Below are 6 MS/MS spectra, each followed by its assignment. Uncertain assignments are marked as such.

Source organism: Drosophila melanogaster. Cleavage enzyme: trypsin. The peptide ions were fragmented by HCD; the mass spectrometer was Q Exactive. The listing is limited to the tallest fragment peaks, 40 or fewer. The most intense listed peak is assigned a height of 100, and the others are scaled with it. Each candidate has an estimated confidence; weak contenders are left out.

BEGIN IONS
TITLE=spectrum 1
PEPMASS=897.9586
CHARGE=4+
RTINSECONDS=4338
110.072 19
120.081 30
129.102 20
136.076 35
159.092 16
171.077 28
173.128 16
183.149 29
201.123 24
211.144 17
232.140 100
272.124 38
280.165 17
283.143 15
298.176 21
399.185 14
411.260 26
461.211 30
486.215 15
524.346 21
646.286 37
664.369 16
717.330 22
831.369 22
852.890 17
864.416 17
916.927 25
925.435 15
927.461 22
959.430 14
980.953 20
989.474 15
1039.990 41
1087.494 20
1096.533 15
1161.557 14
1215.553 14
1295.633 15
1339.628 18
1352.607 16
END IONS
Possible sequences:
* STTPISLIVSPTAELTQQQQLHQQQNAGQGGN(+0.98)GR, 0.90
Chemical formula: C149H246N48O55
Explained intensity: 76%
Bond coverage: 14 of 33
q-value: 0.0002
Stretches of unproven order: S1-S10, P11-E14, Q18-L21, G28-Q29, G30-N32, G33-R34
Marked peaks: 232.140 y2 | 1039.990 y19++ | 272.124 b3-H2O | 646.286 y7 | 461.211 y5 | 183.149 int(PI-CO) | 171.077 b2-H2O | 411.260 int(PISL) | 916.927 y17-NH3++ | 201.123 int(IS) | 831.369 y9 | 717.330 y8 | 298.176 int(PIS) | 524.346 int(PISLI) | 980.953 y18-NH3++ | 1087.494 y11 | 110.072 H immonium | 280.165 int(PIS-H2O) | 852.890 y16-NH3++ | 211.144 int(PI) | 1352.607 y13 | 173.128 int(IS-CO) | 1295.633 y24++ | 925.435 y17++ | 989.474 y18++ | 1096.533 y20++ | 1215.553 y12 | 399.185 int(PTAE) | 959.430 y10

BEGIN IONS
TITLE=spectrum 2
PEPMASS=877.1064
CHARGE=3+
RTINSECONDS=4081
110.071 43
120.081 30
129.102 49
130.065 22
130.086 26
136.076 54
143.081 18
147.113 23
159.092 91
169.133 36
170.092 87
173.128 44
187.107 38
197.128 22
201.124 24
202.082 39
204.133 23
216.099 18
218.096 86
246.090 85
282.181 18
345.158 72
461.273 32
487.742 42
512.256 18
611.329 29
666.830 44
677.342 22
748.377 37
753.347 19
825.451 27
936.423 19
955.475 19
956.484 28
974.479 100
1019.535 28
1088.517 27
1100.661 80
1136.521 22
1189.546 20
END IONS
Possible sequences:
* NMVFNLHVGISNLTNPEATDKEGK isolated at M+1, 0.65
* NMVFNLHVGISN(+0.98)LTNPEATDKEGK, 0.15
* NMVFN(+0.98)LHVGISNLTNPEATDKEGK, 0.10
Marked peaks (first sequence): 974.479 y9 | 218.096 a2 | 246.090 b2 | 345.158 b3 | 129.102 y1-H2O | 173.128 int(IS-CO) | 110.071 H immonium | 487.742 y9++ | 202.082 int(SN) | 187.107 y2-NH3 | 748.377 y7 | 461.273 y4 | 120.081 F immonium | 956.484 b8 isotope | 1088.517 y10 | 130.086 y1-NH3 | 201.124 int(IS) | 147.113 y1 | 204.133 y2 | 677.342 y6 | 1189.546 y11 | 955.475 b8 | 216.099 int(TN) | 512.256 int(FNLH)

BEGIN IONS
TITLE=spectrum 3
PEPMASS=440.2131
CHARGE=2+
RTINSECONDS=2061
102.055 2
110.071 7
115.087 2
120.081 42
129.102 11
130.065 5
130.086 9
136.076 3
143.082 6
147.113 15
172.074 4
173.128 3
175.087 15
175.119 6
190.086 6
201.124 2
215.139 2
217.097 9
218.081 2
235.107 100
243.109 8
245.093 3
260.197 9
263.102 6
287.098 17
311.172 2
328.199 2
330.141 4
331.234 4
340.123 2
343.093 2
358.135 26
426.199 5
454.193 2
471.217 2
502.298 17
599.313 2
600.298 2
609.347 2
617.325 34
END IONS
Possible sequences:
* DFN(+0.98)GNAIK, 0.99
Chemical formula: C38H58N10O14
Explained intensity: 75%
Bond coverage: 5 of 7
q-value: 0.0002
Stretches of unproven order: D1-F2, G4-N5
Marked peaks: 235.107 a2 | 120.081 F immonium | 617.325 y6 | 358.135 int(N(+0.98)GNA) | 502.298 y5 | 287.098 int(N(+0.98)GN) | 147.113 y1 | 129.102 y1-H2O | 260.197 y2 | 130.086 y1-NH3 | 243.109 int(GNA) | 263.102 b2 | 331.234 y3 | 245.093 b2-H2O | 600.298 y6-NH3

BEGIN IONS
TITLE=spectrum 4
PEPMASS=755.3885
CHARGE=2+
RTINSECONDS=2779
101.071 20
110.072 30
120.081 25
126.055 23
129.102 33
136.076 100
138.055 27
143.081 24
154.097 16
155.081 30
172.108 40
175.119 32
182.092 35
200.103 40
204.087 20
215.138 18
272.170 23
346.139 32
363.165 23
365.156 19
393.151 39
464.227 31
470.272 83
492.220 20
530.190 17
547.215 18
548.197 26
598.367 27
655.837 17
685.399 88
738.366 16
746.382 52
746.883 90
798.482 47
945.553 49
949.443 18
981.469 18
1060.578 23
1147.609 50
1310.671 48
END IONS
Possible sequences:
* QAYSDFLSKPTPR, 0.99
Chemical formula: C68H104N18O21
Explained intensity: 71%
Bond coverage: 10 of 12
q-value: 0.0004
Stretches of unproven order: Q1-A2, P10-T11
Marked peaks: 136.076 Y immonium | 746.883 prec-H2O++ isotope | 685.399 y6 | 470.272 y4 | 746.382 prec-H2O++ | 1147.609 y10 | 945.553 y8 | 1310.671 y11 | 798.482 y7 | 200.103 b2 | 172.108 a2 | 182.092 b2-H2O | 175.119 y1 | 346.139 b3-NH3 | 598.367 y5 | 548.197 b5-NH3 | 120.081 F immonium | 1060.578 y9 | 272.170 y2 | 363.165 b3 | 101.071 a1 | 547.215 b5-H2O | 655.837 y11++

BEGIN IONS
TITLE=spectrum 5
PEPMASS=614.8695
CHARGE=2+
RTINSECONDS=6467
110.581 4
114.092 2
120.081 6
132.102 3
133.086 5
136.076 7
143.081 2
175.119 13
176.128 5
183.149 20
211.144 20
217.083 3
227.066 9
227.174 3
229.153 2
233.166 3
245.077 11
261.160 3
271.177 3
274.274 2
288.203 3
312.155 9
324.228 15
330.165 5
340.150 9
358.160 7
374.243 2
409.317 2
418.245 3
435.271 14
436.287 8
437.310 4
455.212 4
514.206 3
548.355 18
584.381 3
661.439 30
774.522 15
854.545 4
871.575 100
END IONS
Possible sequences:
* (+27.99)-ESLPLLIFLR, 0.80
* ES(+27.99)LPLLIFLR, 0.10
Positional isomers that this scan does not fully resolve.
Marked peaks (first sequence): 871.575 y7 | 661.439 y5 | 183.149 int(LP-CO) | 211.144 int(LP) | 548.355 y4 | 774.522 y6 | 324.228 int(LPL) | 435.271 y3 | 175.119 y1 | 245.077 b2 | 227.066 b2-H2O | 340.150 b3-H2O | 436.287 y7++ | 358.160 b3 | 120.081 F immonium | 330.165 a3 | 455.212 b4 | 437.310 int(LPLL) | 854.545 y7-NH3 | 584.381 int(PLLIF) | 288.203 y2 | 418.245 y3-NH3 | 261.160 int(IF) | 233.166 int(IF-CO) | 271.177 y2-NH3 | 227.174 int(LL) | 217.083 a2 | 374.243 int(LIF)

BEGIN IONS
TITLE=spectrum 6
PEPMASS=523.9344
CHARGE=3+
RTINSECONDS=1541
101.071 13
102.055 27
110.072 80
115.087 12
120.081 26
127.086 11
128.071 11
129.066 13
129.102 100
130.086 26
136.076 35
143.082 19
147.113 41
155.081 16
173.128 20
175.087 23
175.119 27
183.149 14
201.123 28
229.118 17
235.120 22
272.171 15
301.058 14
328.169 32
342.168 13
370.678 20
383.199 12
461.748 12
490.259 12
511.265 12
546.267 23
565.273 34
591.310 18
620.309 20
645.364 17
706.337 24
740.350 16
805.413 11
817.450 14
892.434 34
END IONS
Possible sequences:
* YRPEHGPIAAW(+15.99)EK, 0.70
Marked peaks: 129.102 y1-H2O | 110.072 H immonium | 147.113 y1 | 136.076 Y immonium | 102.055 E immonium | 130.086 y1-NH3 | 546.267 b4 | 370.678 b6++ | 620.309 y5 | 740.350 b6 | 342.168 b5++ | 511.265 b9++